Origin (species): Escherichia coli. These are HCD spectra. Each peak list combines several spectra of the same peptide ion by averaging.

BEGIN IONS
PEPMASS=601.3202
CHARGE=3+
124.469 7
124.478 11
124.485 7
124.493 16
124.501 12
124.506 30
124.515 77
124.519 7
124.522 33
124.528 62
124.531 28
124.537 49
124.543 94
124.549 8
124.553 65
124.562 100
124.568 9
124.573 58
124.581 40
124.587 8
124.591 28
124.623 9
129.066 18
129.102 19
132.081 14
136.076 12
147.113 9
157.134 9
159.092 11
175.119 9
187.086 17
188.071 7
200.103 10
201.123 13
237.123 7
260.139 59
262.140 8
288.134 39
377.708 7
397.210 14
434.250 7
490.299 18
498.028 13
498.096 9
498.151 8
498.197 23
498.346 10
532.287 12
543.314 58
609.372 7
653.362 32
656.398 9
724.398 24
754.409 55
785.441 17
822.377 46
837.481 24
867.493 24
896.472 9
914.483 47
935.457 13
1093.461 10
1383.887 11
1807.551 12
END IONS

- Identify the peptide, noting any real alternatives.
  {"KVS(ph)QALDILTYTNKK": "99%"}

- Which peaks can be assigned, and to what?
  147.113 y1, 490.299 y4, 653.362 y5, 754.409 y6, 377.708 y6 2+, 867.493 y7, 434.250 y7 2+, 822.377 b7, 935.457 b8, 129.102 y1-H2O, 609.372 b6-H3PO4, 724.398 b7-H3PO4, 837.481 b8-H3PO4, 136.076 immonium Y

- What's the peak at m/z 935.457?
  m/z 935.457, ion b8, the first 8 residues (KVSQALDI), charge 1+.

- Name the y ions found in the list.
  y1, y4, y5, y6 and y7.

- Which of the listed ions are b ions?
  b7 and b8.